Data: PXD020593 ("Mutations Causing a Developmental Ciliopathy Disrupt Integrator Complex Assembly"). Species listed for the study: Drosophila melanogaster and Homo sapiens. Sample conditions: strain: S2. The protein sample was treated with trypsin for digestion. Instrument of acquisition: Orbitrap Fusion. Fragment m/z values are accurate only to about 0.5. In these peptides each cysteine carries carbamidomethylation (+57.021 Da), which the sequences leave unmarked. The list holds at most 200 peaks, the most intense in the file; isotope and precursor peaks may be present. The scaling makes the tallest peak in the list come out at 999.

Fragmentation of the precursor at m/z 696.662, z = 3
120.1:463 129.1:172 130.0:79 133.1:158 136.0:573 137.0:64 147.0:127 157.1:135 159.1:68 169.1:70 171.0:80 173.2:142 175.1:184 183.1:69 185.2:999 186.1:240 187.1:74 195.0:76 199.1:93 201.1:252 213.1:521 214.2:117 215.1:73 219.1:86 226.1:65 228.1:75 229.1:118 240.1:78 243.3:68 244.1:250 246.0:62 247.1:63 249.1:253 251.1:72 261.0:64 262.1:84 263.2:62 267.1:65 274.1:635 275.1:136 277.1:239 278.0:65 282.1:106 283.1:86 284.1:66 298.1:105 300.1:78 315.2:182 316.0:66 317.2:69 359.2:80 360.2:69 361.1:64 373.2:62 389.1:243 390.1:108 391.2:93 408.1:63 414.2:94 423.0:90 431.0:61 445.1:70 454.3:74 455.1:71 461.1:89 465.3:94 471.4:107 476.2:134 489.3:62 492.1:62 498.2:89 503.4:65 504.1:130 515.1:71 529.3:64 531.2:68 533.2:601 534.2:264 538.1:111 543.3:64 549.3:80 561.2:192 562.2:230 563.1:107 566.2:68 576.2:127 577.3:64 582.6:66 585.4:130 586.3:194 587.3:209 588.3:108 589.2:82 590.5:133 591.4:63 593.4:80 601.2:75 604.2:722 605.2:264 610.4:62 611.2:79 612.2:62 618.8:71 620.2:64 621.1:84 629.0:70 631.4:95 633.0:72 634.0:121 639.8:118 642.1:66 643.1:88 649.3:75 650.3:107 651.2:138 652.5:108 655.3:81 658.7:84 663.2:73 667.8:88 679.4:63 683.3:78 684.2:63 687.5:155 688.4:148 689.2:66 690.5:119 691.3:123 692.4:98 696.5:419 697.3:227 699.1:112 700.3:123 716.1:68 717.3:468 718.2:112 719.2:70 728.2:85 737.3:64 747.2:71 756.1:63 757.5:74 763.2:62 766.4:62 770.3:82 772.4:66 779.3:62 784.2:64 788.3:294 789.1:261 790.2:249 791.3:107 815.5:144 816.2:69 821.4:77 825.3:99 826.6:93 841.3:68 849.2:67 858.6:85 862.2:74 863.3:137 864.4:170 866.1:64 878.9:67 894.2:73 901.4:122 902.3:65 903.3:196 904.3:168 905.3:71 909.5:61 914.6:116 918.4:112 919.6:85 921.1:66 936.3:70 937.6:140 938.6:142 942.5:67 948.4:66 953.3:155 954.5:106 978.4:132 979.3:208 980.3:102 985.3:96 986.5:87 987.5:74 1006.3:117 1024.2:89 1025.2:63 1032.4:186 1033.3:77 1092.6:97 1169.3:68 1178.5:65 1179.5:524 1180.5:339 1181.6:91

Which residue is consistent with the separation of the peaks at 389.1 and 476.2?
That is a gap of 87.1, so it matches serine (S) (residue mass 87.0).

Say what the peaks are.
y1+ +R 175.1; y2+ +V 274.1; y3+ +D 389.1; y4+ +S 476.2; y5+ +G 533.2; y6+ +A 604.2; y7+ +I 717.3; y8+ +A 788.3; y9+ +L 901.4; y13++ 655.3; b2+ +DL 229.1; b5+ +CFD 651.2; b6+ +Q 779.3; b9+ +SGT 1024.2; y7-NH3+ 700.3; y8-H2O+ 770.3; b7-NH3+ 849.2; immonium F 120.1; immonium Y 136.0; y5+ 13C 534.2; y6+ 13C 605.2; y7+ 13C 718.2; y9+ 13C 902.3; b9+ 13C 1025.2

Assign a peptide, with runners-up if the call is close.
DLCFDQSGTYLAIAGSDVR (prob. 99%)

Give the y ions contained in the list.
y1, y2, y3, y4, y5, y6, y7, y8, y9 and y13.

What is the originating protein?
Pre-mRNA-processing factor 19 (Prp19, Q7KLW9, Drosophila melanogaster), residues 440 to 458.

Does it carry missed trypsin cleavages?
None.